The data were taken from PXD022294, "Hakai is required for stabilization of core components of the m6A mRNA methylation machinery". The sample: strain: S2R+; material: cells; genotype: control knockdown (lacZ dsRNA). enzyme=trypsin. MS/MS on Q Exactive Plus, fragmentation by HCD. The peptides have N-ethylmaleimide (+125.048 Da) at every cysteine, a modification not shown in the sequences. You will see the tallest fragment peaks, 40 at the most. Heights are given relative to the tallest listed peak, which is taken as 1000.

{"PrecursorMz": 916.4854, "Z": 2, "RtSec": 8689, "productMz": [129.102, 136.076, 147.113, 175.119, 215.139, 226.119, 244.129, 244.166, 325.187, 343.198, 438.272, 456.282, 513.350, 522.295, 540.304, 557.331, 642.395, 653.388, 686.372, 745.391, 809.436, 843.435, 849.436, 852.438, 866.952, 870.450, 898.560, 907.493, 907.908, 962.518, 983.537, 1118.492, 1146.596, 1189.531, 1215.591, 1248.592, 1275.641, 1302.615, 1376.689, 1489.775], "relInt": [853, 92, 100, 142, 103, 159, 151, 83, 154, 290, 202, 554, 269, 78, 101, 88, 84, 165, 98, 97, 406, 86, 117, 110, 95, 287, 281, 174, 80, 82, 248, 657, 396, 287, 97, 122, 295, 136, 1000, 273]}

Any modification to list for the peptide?
None to report.

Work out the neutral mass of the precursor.
It is 1830.956 Da, since (m/z − 1.00728) × 2 gives that value.

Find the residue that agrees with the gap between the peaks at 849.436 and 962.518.
The distance between the peaks is 113.082, which fits the residue mass of leucine or isoleucine (L/I), 113.084.

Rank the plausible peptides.
VDKITEYLCEPLRK
Chance of being right: 99%

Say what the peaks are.
y1-H2O = 129.102, imm. Y = 136.076, y1 = 147.113, int. IT = 215.139, int. DK = 244.129, b3-H2O = 325.187, b3 = 343.198, b4-H2O = 438.272, b4 = 456.282, y4 = 513.350, b5-NH3 = 540.304, b5 = 557.331, y5 = 642.395, b6 = 686.372, y11^2 = 745.391, y12^2 = 809.436, b13^2 = 843.435, b7 = 849.436, y6-H2O = 852.438, y13^2 = 866.952, y6 = 870.450, b8 = 962.518, y7 = 983.537, y8 = 1146.596, y9 = 1275.641, y10 = 1376.689, y11 = 1489.775

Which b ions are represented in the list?
b3, b4, b5, b6, b7, b8 and b13.

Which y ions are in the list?
y1, y4, y5, y6, y7, y8, y9, y10, y11, y12 and y13.